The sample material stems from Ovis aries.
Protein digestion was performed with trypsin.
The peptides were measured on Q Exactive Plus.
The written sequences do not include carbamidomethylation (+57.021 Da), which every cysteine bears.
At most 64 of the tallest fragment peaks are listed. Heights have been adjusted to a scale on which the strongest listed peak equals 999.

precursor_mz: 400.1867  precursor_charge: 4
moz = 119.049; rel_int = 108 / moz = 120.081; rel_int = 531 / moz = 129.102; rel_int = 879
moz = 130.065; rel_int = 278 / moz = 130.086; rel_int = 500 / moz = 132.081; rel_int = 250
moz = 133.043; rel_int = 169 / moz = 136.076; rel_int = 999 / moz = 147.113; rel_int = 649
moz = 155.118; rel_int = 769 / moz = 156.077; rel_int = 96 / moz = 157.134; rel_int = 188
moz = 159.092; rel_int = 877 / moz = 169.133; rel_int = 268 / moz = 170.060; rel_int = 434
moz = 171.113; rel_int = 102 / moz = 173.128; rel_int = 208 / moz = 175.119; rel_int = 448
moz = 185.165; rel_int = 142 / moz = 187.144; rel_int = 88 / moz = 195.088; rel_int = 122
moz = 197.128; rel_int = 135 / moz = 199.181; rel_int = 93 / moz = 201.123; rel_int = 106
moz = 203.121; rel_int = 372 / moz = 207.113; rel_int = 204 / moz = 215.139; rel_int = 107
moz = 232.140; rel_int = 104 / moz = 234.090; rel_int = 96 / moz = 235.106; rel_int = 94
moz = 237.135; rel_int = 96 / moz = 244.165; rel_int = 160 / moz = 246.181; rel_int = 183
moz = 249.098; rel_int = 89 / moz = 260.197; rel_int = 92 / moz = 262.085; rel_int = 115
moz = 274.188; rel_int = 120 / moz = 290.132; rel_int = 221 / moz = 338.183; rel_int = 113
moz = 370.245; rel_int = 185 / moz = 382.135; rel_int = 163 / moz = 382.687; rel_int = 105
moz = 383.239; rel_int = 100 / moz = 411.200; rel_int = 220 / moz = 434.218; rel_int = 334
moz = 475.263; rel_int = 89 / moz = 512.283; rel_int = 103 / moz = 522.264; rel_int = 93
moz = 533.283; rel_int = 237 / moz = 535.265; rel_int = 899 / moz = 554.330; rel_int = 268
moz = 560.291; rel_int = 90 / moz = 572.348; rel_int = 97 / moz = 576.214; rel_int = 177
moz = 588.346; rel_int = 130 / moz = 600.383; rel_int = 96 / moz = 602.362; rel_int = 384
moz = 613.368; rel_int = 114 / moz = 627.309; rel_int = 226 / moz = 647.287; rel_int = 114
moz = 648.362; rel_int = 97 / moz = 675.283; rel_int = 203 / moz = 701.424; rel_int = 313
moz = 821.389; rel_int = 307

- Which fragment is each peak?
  {"y1 +K": 147.113, "y2 +V": 246.181, "y3 +H": 383.239, "y4 +E": 512.283, "y5 +D": 627.309, "y6^2 +H": 382.687, "y7 +G": 821.389, "y7^2": 411.200, "y1-H2O": 129.102, "y1-NH3": 130.086, "a2": 203.121, "HDE internal": 382.135, "imm. C(cam)": 133.043, "imm. W": 159.092}

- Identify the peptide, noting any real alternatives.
  VMWCTVGHDEHVK
Est. probability: 99%
Not ruled out: none

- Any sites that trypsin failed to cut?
  No missed cleavages.

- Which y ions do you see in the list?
  y1, y2, y3, y4, y5, y6 and y7.